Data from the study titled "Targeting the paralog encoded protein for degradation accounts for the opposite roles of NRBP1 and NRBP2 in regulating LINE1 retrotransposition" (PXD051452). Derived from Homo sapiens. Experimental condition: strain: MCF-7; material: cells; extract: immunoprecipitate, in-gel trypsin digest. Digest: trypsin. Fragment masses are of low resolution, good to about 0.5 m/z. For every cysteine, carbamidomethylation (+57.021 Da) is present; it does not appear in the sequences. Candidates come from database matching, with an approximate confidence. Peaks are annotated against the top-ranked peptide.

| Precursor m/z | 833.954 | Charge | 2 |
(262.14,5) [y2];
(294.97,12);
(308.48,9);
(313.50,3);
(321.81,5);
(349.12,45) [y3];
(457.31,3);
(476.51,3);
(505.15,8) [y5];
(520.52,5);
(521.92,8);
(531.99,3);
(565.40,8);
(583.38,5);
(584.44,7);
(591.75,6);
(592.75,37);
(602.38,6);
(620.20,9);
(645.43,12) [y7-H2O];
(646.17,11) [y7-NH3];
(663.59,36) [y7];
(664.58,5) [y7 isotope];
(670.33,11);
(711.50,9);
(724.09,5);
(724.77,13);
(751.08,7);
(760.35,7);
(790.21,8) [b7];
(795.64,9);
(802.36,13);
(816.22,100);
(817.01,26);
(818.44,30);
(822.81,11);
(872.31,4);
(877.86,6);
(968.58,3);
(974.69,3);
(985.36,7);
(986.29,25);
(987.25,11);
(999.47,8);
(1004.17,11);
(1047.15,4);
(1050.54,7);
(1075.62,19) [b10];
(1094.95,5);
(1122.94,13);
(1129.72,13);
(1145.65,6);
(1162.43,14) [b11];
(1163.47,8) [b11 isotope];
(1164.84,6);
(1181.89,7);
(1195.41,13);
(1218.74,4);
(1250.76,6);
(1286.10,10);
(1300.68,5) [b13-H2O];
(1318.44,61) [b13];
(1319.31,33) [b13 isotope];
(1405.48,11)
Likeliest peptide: (ac)-LLIYSASTLASGVSSR
Est. probability: 85%
Alternatives: another sequence or form 15%
Mods: acetylation on the N-terminus
Elemental formula: C73H123N19O25
Calculated mass: 1665.8938 Da
Residues the ladder does not order: L1-S7, T8-L9, G12-V13, S15-R16